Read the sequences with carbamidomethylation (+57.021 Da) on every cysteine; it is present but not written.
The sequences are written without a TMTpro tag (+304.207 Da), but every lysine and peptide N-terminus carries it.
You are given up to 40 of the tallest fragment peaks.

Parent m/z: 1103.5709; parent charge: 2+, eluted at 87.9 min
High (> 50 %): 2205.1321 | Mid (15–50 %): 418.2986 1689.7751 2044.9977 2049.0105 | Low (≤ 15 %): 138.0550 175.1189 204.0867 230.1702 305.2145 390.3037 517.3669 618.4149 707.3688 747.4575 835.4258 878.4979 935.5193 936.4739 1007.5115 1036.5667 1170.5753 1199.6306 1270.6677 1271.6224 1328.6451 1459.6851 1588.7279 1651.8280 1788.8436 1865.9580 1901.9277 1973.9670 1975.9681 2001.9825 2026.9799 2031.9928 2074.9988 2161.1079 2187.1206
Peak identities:
- y1 +R, 175.1189
- y7, 707.3688
- y8 +Q, 835.4258
- y9 +T, 936.4739
- y10 +A, 1007.5115
- y11 +Y, 1170.5753
- y12 +T, 1271.6224
- y13 +G, 1328.6451
- y14 +M, 1459.6851
- y15 +E, 1588.7279
- y16 +T, 1689.7751
- y17 +V, 1788.8436
- b1 +L, 418.2986
- b2 +V, 517.3669
- b3 +T, 618.4149
- b4 +E, 747.4575
- b5 +M, 878.4979
- b6 +G, 935.5193
- b7 +T, 1036.5667
- b8 +Y, 1199.6306
- b9 +A, 1270.6677
- a1, 390.3037
- whole tag, 305.2145
Possible identities:
1. LVTEMGTYATQSALSSSR, very strong, 99%
Matched intensity: 41%
Backbone bonds with an ion: 12 of 17
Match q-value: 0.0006
From protein: Coatomer subunit beta (Copb1, P23514)
Protein positions: 514-531
Species: Rattus norvegicus
Measured neutral mass: 2205.127 Da
Residues whose order the peaks leave open: S12-S17

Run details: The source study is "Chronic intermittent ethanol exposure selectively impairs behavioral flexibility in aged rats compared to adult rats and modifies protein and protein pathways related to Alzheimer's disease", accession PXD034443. Biological source: Rattus norvegicus. Experimental condition: material: hippocampus; time: young adult (8 weeks old at start); tmt mix: ethanol gavage and water gavage rats; fraction: 8. Cleaved with trypsin. Source instrument: Q Exactive HF.